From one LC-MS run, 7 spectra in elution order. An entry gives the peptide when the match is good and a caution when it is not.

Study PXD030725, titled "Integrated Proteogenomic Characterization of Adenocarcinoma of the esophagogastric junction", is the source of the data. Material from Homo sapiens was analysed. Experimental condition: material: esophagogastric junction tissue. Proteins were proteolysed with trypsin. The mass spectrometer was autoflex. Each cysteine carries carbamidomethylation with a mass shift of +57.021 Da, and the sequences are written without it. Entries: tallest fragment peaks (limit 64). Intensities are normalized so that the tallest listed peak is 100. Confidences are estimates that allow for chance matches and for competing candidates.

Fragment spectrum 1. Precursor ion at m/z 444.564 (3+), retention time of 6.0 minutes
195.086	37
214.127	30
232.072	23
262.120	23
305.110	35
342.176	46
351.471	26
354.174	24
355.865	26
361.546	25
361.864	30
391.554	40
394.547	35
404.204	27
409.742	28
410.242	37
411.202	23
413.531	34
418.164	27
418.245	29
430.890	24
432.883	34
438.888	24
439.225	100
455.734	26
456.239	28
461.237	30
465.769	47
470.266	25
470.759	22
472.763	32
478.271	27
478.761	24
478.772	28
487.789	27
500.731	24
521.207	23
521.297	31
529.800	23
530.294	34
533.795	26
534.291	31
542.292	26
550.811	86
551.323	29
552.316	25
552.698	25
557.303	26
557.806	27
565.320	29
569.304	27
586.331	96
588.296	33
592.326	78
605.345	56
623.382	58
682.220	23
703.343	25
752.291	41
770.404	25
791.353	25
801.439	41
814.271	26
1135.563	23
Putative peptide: not identified

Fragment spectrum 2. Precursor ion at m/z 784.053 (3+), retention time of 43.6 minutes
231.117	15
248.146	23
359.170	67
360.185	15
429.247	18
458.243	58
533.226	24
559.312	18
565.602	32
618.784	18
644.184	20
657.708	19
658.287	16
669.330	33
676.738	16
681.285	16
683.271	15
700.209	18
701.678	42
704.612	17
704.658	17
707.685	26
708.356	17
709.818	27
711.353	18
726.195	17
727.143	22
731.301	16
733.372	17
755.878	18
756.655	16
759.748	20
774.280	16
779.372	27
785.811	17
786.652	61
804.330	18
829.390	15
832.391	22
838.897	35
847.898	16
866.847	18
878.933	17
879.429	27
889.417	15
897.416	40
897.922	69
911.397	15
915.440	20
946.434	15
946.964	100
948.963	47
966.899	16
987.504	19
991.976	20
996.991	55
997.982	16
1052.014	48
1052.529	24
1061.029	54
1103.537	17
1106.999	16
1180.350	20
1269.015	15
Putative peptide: VMQVVTQDGTGALHTTYLQCK (prob. 70%)
What each peak is: 946.964 is y17++, 897.922 is y16++ iso1, 359.170 is b3, 458.243 is b4, 1052.014 is y19-NH3++, 897.416 is y16++, 987.504 is y18-H2O++, 711.353 is y5, 231.117 is b2

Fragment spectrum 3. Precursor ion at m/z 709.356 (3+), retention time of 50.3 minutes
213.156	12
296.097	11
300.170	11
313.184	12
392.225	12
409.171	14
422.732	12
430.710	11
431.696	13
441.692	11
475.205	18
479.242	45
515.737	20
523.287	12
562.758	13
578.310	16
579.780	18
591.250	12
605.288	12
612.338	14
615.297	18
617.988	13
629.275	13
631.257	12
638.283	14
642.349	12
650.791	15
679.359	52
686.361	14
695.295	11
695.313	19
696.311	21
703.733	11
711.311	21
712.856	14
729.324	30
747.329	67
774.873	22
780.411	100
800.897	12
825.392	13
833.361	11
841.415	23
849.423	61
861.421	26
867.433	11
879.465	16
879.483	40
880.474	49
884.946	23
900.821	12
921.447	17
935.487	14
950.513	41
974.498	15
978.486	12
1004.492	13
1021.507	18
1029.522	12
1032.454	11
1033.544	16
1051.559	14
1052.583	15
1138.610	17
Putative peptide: SMVSENVIQSTAVTTVSSGTK (prob. 90%)
Calculated monoisotopic mass: 2125.0573 Da
Order not shown by the fragments: S1-V7, I8-Q9, S17-K21
What each peak is: 780.411 is y8, 747.329 is b7, 679.359 is y7, 479.242 is y5, 950.513 is y10, 879.483 is y9, 729.324 is b7-H2O, 1138.610 is y12, 578.310 is y6, 1033.544 is y11-H2O, 1051.559 is y11

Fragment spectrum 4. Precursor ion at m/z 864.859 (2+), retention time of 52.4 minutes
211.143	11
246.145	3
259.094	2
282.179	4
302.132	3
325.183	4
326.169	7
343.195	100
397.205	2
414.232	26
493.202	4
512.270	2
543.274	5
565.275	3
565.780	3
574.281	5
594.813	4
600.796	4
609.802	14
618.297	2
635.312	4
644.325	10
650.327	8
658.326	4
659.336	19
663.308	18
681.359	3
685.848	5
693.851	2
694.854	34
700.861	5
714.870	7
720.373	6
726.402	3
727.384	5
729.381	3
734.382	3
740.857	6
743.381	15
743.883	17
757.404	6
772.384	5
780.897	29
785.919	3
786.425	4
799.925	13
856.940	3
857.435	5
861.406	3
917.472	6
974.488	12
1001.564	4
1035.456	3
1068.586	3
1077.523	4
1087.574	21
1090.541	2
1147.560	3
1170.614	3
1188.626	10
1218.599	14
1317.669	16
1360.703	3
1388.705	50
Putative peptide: SNFWCGMTSQGYYK (prob. 60%)
What each peak is: 658.326 is y5

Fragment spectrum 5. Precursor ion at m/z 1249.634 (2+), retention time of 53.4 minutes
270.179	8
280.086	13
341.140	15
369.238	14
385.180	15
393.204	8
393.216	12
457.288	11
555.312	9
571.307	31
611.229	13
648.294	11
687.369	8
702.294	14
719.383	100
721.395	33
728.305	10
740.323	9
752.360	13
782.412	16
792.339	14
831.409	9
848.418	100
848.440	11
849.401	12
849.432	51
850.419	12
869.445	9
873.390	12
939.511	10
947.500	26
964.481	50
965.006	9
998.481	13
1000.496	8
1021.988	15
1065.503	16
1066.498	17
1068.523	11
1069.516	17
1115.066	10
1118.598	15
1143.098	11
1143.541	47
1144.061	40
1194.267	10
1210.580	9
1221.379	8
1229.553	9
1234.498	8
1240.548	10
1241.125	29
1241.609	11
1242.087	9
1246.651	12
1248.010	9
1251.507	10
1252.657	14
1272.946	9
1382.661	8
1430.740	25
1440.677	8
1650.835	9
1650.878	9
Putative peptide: LVGVSDPNSQAGQQGLVEPTQFAR (prob. 99%)
Calculated monoisotopic mass: 2497.2561 Da
Order not shown by the fragments: L1-V2, P7-N8, Q10-A11, Q13-L16, P19-R24
What each peak is: 719.383 is y6, 848.418 is y7, 964.481 is y18++, 1143.541 is y22++, 571.307 is b6, 1241.125 is prec-NH3++, 947.500 is y8, 1430.740 is y13, 1065.503 is y20++, 782.412 is b8, 1021.988 is y19++, 385.180 is int QAGQ, 850.419 is y16-NH3++, 1068.523 is b11, 1115.066 is y21++, 869.445 is b9, 831.409 is y7-NH3, 1650.835 is b17, 270.179 is b3, 687.369 is y12++

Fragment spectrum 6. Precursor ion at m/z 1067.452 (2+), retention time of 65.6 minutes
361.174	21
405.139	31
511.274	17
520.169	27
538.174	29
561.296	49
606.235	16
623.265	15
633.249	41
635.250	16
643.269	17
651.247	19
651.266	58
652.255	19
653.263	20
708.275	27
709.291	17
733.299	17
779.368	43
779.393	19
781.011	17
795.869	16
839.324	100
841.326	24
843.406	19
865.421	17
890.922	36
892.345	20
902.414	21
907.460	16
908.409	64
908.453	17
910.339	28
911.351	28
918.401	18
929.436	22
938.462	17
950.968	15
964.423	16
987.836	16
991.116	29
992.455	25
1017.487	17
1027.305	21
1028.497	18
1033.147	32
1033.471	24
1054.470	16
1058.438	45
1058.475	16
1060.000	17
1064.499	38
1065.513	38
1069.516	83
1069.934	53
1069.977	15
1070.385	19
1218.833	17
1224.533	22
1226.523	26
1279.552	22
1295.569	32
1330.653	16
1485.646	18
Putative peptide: N(deam)GSYDIGMACGVESMSLADR (prob. 90%)
Calculated monoisotopic mass: 2132.8813 Da
Order not shown by the fragments: N1-D5, G11-V12, S14-M15, S16-R20
What each peak is: 839.324 is b8, 908.409 is y8, 651.266 is b6, 561.296 is y5, 1058.438 is prec-H2O++, 779.368 is y7, 633.249 is b6-H2O, 1064.499 is y10, 1295.569 is y12, 405.139 is b4-H2O, 538.174 is b5, 708.275 is b7, 520.169 is b5-H2O, 1224.533 is y11, 892.345 is b9-H2O, 1070.385 is b10, 623.265 is a6

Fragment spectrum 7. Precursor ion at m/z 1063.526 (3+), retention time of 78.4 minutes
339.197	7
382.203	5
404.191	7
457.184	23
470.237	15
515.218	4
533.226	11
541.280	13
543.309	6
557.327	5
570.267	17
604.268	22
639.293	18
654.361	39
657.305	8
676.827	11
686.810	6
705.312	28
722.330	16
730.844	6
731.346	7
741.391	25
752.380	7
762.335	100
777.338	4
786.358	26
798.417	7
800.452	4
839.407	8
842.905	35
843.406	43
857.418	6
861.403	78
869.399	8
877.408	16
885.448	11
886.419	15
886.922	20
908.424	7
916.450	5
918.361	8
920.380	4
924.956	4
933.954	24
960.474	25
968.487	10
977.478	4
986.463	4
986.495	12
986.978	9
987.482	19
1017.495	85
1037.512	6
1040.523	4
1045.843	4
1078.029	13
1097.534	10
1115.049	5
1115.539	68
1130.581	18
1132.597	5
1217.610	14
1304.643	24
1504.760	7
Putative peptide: PGLAMALSGSTEPCAQLSISSIGVVGTAEDNR (prob. 99%)
Calculated monoisotopic mass: 3187.5489 Da
Order not shown by the fragments: P1-A4, P13-L17, S18-I19, D30-R32
What each peak is: 762.335 is y7, 1017.495 is y10, 861.403 is y8, 1115.539 is b12, 654.361 is b7, 705.312 is y6, 741.391 is b8, 960.474 is y9, 1304.643 is y13, 457.184 is int PCAQ, 604.268 is y5, 1130.581 is y11, 570.267 is int PCAQL, 470.237 is b5, 1217.610 is y12, 541.280 is b6, 986.495 is b11, 885.448 is b10, 533.226 is y4, 968.487 is b11-H2O, 1097.534 is b12-H2O, 657.305 is int PCAQLS, 404.191 is y3, 1504.760 is y15, 798.417 is b9, 339.197 is b4, 1037.512 is y20++, 515.218 is y4-H2O